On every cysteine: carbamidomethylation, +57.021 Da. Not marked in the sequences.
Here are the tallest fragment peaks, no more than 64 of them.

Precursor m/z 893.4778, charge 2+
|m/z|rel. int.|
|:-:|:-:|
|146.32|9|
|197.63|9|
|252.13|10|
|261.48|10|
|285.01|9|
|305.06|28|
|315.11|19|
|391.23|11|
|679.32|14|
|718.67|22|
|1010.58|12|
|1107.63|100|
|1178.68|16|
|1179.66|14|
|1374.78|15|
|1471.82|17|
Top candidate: CGPPPVAPPAAVAAVAGGAR
ID confidence: high, 90%
Mods: only the fixed ones
Formula: C78H128N24O22S
Protein: Insulin-like growth factor-binding protein 2 (IGFBP2, P18065)
Taxon: Homo sapiens
Peptide ends: one end was not made by the enzyme
Ions assigned:
252.13,GPP internal
315.11,b3
391.23,PPPV internal
679.32,b7
1010.58,y12
1107.63,y13
1178.68,y14
1374.78,y16
1471.82,y17

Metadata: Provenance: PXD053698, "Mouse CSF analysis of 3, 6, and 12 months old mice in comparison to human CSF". Species in the dataset: Homo sapiens and Mus musculus. Conditions of this sample: clinical group: no history of neurological disease; material: cerebrospinal fluid. Digestion: trypsin. Recorded with HCD fragmentation (instrument: Q Exactive).